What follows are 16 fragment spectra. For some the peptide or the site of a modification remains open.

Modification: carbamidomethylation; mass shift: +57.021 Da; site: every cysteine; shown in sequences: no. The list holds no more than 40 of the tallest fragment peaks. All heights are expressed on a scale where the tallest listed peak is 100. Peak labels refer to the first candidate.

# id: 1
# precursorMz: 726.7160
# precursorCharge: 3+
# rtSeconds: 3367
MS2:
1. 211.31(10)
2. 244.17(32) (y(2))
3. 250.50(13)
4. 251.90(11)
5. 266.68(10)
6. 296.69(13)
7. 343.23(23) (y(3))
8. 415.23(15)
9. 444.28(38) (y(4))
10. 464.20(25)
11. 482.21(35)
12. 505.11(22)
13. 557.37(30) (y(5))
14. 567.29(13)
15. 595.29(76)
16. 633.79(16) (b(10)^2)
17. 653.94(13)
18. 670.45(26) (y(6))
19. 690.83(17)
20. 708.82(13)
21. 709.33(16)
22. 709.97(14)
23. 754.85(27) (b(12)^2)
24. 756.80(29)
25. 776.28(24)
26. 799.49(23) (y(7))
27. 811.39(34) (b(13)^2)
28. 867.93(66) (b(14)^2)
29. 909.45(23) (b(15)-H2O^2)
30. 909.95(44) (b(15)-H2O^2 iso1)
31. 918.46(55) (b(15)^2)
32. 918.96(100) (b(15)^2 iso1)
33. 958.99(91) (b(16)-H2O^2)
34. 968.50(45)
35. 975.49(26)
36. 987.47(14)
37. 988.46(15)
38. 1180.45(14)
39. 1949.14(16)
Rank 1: IHDLEWDDELLELLTVPK, 0.90

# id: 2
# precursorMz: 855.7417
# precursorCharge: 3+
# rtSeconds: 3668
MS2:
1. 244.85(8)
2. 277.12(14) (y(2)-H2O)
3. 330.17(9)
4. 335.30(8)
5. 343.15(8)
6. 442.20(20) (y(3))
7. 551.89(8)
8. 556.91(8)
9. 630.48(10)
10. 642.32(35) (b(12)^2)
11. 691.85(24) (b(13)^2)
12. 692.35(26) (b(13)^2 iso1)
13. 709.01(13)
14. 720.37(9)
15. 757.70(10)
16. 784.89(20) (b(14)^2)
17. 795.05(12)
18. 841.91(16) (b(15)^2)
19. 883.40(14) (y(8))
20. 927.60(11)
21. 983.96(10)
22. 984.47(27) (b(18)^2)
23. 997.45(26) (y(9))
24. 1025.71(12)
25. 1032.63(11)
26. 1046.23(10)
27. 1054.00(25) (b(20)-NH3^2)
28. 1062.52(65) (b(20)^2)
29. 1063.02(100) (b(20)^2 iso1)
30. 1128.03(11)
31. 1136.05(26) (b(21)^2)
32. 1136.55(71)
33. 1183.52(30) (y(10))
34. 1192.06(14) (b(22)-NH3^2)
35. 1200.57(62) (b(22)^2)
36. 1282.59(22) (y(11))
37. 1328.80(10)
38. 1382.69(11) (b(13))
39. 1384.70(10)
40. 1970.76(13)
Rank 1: LFADELEGAHTVVWNGPMGVFEF, 0.90

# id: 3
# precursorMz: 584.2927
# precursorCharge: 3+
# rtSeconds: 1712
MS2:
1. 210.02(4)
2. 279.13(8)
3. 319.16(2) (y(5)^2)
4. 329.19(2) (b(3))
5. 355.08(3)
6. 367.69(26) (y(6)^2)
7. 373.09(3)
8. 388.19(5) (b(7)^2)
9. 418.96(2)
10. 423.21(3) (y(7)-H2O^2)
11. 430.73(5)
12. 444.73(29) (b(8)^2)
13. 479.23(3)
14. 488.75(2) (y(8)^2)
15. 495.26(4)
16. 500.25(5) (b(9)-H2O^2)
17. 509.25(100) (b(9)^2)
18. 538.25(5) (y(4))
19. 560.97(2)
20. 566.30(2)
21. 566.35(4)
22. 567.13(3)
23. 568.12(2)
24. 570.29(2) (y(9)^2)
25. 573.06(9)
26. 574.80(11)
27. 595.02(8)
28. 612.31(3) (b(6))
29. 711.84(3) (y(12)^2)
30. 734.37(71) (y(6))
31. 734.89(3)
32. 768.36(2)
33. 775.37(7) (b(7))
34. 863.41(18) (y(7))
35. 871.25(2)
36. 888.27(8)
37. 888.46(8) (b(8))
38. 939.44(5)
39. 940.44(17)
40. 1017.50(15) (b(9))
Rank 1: TARPGEYLEPVDFEK, 0.99

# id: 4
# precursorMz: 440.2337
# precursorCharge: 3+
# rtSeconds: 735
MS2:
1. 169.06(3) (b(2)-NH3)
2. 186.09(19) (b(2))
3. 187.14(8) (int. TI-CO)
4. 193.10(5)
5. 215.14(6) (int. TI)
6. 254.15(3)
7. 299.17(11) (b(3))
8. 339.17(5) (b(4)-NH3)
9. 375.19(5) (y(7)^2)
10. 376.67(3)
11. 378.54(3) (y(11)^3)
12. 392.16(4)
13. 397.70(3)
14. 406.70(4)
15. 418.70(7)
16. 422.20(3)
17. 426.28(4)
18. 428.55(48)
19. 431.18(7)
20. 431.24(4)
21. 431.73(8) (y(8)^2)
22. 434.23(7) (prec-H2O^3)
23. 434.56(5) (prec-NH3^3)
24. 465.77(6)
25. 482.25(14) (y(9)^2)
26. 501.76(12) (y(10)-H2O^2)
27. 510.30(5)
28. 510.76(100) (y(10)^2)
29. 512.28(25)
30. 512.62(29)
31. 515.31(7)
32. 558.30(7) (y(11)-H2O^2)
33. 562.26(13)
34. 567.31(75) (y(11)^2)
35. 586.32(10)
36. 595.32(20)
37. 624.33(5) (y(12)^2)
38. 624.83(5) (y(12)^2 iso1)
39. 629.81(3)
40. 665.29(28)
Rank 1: ANIGTIGHVDHGK, 0.99

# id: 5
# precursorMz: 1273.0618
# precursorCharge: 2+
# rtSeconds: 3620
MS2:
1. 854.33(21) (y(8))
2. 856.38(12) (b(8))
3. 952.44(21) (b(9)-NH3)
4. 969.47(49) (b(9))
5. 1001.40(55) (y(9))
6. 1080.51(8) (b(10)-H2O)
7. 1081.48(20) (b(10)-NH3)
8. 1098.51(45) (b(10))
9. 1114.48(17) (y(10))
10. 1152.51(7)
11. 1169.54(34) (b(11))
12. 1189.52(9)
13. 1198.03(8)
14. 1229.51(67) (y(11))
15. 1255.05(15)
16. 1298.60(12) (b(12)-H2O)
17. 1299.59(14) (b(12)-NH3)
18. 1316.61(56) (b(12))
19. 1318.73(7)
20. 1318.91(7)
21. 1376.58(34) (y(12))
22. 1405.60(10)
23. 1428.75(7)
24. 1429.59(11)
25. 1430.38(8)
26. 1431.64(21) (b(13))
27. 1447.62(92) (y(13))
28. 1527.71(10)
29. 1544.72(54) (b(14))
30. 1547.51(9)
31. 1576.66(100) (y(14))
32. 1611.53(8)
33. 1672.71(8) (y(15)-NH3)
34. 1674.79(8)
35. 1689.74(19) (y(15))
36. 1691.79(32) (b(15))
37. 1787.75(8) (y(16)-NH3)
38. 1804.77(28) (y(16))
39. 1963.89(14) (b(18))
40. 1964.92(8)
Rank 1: GVNDNQLDIEAFDIFSNASCTTN, 0.90

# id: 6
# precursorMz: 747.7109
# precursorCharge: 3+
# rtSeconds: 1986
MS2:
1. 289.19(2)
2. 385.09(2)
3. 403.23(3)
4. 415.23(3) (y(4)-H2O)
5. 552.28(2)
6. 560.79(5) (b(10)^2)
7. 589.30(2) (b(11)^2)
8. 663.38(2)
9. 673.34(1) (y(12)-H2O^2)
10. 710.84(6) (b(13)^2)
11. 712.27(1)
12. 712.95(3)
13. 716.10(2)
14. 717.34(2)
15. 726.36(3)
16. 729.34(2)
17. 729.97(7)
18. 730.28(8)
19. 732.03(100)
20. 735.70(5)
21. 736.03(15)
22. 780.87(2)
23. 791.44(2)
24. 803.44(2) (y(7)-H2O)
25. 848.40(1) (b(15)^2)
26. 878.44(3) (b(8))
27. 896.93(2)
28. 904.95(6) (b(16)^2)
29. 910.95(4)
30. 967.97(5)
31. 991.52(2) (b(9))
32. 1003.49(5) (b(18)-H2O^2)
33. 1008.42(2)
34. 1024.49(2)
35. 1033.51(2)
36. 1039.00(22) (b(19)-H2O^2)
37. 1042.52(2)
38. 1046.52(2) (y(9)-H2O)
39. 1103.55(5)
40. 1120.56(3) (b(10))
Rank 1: LGEHNIDVLEGNEQFINTAK, 0.40

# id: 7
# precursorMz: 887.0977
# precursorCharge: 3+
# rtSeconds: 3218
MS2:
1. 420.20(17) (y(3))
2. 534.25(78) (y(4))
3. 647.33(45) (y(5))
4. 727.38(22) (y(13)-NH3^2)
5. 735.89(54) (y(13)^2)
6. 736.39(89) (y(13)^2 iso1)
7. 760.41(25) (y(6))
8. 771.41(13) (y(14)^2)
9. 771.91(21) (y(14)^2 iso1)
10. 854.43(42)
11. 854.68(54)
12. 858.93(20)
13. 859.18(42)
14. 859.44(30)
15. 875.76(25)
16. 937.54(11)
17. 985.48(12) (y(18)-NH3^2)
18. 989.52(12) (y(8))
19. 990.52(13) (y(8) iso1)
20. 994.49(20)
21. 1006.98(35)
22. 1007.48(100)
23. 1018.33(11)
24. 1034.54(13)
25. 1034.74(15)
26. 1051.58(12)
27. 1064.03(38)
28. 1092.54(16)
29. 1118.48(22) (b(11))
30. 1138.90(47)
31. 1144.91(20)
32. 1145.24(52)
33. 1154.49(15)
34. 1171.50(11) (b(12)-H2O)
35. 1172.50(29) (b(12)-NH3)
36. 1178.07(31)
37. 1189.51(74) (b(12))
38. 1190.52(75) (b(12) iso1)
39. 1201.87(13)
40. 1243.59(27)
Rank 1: STGDVNVEMNAAPGVDLTQLLNNMR, 0.90

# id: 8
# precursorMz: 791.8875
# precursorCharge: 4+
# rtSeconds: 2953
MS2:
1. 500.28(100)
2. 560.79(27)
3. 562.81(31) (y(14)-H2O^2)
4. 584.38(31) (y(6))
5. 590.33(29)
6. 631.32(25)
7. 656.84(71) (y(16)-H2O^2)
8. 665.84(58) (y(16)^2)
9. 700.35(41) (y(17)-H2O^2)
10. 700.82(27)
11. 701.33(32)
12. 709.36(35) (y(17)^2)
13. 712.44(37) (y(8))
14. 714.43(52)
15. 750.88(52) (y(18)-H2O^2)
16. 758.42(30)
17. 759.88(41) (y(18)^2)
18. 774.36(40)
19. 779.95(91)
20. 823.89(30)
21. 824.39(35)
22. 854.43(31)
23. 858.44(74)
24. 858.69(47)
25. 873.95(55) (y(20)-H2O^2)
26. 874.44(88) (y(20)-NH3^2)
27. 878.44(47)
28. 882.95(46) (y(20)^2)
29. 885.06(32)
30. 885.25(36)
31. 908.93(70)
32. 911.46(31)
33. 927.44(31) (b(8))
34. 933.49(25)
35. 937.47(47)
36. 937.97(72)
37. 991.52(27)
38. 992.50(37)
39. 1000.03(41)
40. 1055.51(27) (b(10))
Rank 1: EQIEDAIQGADMVFVTSGMGGGTGTGAAPVVAK, 0.60; EQIEDAIQGADMVFVTAGM[Oxidation]GGGTGTGAAPVVAK, 0.30

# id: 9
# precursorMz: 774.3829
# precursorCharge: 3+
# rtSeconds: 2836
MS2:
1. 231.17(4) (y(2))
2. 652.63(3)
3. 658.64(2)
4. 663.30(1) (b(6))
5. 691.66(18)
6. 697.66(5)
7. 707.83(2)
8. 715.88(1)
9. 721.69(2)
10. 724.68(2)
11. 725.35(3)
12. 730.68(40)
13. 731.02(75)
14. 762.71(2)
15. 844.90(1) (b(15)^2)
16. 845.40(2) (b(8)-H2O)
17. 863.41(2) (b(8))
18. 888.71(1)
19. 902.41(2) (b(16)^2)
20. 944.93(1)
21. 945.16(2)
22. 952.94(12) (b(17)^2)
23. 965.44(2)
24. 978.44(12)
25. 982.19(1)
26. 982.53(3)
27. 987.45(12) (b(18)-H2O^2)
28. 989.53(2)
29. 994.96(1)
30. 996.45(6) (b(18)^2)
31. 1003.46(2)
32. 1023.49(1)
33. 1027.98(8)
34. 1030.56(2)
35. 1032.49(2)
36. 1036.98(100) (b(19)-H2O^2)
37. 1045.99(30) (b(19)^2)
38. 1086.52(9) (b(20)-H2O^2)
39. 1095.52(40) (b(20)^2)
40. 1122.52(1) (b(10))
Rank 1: ALYDAELSQMQTHISDTSVVL, 0.90

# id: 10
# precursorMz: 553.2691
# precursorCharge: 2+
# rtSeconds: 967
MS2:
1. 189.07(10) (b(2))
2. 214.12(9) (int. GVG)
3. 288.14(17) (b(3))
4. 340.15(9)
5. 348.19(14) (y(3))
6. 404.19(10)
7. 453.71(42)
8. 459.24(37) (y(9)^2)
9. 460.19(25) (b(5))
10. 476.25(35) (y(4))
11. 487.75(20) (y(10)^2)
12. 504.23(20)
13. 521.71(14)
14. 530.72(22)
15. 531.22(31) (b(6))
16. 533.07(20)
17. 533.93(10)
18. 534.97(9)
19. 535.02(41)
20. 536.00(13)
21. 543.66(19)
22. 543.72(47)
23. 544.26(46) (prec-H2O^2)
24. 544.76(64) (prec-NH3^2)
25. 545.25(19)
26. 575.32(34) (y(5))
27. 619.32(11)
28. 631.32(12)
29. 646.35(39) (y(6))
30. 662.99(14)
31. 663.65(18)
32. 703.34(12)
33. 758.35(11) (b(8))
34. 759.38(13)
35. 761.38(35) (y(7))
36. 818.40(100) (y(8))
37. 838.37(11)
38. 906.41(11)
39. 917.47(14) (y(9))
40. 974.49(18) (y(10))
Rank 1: MGVGDAVQNSK, 0.99

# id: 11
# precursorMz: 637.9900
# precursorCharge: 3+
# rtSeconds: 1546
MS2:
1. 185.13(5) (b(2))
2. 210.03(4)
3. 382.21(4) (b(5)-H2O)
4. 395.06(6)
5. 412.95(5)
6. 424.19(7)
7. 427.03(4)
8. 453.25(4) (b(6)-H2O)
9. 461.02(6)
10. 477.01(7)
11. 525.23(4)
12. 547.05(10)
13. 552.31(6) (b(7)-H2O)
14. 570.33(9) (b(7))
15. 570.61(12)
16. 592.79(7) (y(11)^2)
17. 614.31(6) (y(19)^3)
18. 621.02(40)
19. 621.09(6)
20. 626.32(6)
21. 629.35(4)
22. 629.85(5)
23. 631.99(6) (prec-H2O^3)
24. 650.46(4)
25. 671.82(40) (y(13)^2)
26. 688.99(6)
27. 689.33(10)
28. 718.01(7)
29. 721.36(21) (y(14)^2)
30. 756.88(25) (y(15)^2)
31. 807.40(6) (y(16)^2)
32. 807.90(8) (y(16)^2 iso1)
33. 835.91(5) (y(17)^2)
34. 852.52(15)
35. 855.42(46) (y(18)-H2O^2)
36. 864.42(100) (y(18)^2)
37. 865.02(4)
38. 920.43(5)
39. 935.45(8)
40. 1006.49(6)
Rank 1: AIGGTAVGTGINAHPEFGDK, 0.90

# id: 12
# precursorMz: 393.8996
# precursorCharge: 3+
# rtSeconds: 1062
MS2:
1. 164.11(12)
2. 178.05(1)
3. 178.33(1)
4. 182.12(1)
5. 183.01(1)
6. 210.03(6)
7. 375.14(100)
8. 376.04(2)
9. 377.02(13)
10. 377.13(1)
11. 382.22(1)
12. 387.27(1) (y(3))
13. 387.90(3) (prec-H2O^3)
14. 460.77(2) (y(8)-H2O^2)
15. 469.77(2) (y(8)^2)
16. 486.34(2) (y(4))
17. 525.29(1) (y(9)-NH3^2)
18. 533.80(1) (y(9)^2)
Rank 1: LQEHSVVLVR, 0.90

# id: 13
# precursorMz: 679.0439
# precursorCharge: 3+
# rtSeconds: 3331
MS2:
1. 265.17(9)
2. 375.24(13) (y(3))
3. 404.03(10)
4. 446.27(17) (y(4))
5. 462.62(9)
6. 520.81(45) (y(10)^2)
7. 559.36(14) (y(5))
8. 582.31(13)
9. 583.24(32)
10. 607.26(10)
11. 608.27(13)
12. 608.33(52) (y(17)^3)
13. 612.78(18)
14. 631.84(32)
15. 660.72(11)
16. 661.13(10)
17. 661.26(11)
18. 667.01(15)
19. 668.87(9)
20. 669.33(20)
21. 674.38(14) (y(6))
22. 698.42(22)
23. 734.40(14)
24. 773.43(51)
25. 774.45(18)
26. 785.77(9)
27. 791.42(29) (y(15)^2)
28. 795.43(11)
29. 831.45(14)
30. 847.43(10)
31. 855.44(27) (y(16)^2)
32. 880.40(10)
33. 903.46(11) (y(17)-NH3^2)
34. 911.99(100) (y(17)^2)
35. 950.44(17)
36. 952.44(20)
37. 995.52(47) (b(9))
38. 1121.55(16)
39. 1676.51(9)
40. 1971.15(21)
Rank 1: VILQDFTGVPAVVDLASLR, carrying a sodium ion in place of a proton (+21.982 Da) at an undetermined site, 0.40

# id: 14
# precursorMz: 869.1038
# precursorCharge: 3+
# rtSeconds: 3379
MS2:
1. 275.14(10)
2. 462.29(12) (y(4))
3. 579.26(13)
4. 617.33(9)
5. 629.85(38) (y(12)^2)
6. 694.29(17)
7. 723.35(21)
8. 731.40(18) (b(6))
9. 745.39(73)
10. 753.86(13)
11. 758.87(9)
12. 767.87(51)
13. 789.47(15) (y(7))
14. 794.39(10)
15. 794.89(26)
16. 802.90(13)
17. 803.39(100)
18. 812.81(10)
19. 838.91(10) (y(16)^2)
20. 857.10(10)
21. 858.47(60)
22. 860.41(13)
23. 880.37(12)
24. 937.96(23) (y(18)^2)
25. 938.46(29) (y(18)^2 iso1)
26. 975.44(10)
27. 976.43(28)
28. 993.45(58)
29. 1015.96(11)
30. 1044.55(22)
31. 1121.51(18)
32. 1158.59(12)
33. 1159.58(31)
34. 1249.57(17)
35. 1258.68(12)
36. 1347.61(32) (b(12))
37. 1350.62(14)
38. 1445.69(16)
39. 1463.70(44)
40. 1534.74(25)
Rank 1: FLILDEPTN[Deamidated]GMDPDGSIDVLTTIK, 0.55

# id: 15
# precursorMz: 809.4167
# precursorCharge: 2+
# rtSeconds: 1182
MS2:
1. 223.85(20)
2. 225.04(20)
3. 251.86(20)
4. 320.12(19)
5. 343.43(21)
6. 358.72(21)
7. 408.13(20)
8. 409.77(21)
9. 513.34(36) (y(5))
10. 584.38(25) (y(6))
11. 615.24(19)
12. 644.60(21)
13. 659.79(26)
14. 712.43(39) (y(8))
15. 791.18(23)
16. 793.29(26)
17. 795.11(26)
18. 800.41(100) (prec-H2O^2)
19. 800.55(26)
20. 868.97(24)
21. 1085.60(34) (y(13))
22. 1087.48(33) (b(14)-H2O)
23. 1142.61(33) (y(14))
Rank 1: VTSGMGGGTGTGAAPVVAK, 0.90

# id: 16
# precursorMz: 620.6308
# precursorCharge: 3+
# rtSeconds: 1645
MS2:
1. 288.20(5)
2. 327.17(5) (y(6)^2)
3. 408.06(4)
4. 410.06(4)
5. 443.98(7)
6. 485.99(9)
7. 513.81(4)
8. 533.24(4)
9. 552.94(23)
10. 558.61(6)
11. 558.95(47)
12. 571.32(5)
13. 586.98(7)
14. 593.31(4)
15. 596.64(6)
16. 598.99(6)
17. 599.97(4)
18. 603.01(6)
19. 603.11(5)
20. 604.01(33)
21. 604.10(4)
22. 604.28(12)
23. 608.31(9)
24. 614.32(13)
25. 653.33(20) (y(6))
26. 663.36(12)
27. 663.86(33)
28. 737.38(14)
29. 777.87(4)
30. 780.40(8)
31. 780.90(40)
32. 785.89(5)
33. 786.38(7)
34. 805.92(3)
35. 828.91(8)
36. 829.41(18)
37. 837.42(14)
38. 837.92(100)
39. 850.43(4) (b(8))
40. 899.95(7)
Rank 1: SQIYSTAVDNQPSVDVH, 0.50

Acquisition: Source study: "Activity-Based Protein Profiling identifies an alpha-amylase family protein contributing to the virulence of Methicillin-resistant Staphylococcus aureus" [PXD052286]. organism=Staphylococcus aureus. The sample: strain: USA300 JE2; material: cells; medium: tryptic soy agar with 100 mM MgCl2; time: 24 h growth; extract: streptavidin enrichment of probe-labelled proteins. Digestion: trypsin. Instrument = LTQ Orbitrap; fragmentation = CID.